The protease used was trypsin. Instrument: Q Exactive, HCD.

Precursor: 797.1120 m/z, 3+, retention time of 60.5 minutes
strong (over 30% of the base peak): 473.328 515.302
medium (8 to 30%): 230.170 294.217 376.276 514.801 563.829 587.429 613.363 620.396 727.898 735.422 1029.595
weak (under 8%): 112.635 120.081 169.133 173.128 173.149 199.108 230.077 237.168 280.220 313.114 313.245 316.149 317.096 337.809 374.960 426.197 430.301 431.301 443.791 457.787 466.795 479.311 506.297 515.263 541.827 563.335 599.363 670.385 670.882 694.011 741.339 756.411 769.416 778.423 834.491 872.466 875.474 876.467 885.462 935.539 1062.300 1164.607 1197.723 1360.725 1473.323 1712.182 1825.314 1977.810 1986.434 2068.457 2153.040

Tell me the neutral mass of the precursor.
It is 2388.314 Da, since (m/z − 1.00728) × 3 gives that value.

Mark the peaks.
376.28 = y1 +K[+229.1629], 473.33 = y2 +P, 237.17 = y2 2+, 620.40 = y3 +F, 735.42 = y4 +D, 834.49 = y5 +V, 935.54 = y6 +T, 1164.61 = y8 +ND, 1360.73 = y10 +PV, 587.43 = b1 +[+229.1629]-K[+229.1629], 294.22 = b1 2+, 457.79 = b4 2+ +PTE, 1029.60 = b5 +D, 515.30 = b5 2+, 563.83 = b6 2+ +P, 613.36 = b7 2+ +V, 670.39 = b8 2+ +N, 727.90 = b9 2+ +D, 778.42 = b10 2+ +T, 885.46 = b12 2+ +VD, 506.30 = b5-H2O 2+, 769.42 = b10-H2O 2+, 876.47 = b12-H2O 2+, 199.11 = PT internal, 230.08 = ND internal, 316.15 = DTV internal, 426.20 = DPVN internal, 120.08 = Imm-F, 230.17 = whole tag, 670.88 = b8 2+ 13C

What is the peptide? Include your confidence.
[+229.1629]-K[+229.1629]PTEDPVNDTVDFPK[+229.1629] (0.99)

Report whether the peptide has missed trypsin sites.
It has none.